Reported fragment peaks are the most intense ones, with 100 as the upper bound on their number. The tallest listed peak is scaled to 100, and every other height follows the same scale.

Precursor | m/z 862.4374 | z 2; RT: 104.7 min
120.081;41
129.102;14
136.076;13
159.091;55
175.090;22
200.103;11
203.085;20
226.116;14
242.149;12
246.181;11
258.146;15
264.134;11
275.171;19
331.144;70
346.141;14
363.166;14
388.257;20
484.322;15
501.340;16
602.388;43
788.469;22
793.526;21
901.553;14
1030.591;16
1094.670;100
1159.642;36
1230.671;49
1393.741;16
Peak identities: 129.102: y1-H2O | 136.076: imm. Y | 159.091: imm. W | 175.090: a2 | 200.103: AQ internal | 203.085: b2 | 242.149: LQ internal | 258.146: y2-NH3 | 275.171: y2 | 331.144: b3 | 363.166: AQY internal | 388.257: y3 | 501.340: y4 | 602.388: y5 | 788.469: y6 | 901.553: y7 | 1030.591: y8 | 1159.642: y9 | 1230.671: y10 | 1393.741: y11
Shortlist:
1. MAQYAEELWTLLQK, 0.99
Mods: none
Formula: C79H122N18O23S
Mass error: -2.8 ppm
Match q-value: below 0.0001
From protein: Ferredoxin--NADP reductase, chloroplastic (LOC101261284, A0A3Q7F8X2)
Residues: 299-312
Species: Solanum lycopersicum

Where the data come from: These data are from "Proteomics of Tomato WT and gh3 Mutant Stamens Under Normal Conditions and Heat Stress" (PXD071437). Sample source (organism): Solanum lycopersicum. Sample conditions: strain: Micro-Tom; material: stamens from 10 mm floral buds. The sample was digested using trypsin. The spectra were recorded on Q Exactive.